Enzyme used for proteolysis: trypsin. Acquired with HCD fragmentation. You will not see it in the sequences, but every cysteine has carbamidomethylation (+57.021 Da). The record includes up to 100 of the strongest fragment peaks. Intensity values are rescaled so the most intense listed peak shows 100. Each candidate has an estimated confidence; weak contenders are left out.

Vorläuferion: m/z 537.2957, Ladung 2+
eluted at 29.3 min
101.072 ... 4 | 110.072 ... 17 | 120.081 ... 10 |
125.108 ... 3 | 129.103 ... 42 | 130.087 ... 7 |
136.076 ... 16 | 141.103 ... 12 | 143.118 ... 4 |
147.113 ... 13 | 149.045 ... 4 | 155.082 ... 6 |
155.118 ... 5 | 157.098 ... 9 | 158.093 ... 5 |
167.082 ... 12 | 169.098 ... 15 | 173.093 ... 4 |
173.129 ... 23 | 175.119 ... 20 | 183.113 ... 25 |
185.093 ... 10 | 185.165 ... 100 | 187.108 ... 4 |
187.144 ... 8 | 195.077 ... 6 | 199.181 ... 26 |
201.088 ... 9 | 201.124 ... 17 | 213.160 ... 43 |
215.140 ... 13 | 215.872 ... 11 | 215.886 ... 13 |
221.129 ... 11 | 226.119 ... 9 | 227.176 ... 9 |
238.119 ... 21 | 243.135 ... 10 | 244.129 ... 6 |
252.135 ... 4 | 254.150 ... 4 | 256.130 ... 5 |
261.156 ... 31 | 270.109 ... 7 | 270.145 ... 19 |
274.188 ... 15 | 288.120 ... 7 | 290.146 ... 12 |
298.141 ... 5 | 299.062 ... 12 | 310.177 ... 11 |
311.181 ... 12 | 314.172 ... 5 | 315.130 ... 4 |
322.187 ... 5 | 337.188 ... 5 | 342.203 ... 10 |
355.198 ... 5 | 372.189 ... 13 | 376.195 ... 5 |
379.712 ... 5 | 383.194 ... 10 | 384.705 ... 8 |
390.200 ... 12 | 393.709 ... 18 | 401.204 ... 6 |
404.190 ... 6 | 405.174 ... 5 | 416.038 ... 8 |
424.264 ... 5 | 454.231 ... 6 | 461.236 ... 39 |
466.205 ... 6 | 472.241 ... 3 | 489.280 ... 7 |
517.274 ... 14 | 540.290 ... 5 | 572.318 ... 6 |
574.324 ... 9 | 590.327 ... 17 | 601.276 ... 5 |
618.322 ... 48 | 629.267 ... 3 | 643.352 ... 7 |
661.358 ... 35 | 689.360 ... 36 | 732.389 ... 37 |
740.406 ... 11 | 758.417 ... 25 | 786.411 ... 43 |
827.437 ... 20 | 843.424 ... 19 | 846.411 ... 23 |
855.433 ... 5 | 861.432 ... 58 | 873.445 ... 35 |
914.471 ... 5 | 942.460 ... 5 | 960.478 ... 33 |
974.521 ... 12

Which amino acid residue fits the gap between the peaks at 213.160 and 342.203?
Gap: 129.043 | Match: glutamate (E) | Residue mass: 129.043

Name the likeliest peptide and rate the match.
VLEASIAENK
Match probability: 0.99

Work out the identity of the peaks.
185.165 a2
861.432 y8
213.160 b2
129.103 y1-H2O
461.236 y4
732.389 y7
661.358 y6
261.156 y2
843.424 y8-H2O
372.189 y3-H2O
147.113 y1
390.200 y3
974.521 y9
342.203 b3
574.324 y5
130.087 y1-NH3
288.120 internal EAS
270.109 internal EAS-H2O
401.204 internal LEAS
244.129 y2-NH3
314.172 internal LEA
315.130 internal AEN

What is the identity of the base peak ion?
You are looking at a2 at m/z 185.165, which corresponds to the first 2 residues (VL), charge 1+, minus CO.

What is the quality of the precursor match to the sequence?
Taking 537.2955 as the calculated m/z, the error equals +0.4 ppm.

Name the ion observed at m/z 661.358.
At m/z 661.358 the ion is y6, which denotes the last 6 residues (SIAENK), charge 1+.

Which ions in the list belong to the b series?
b2 and b3.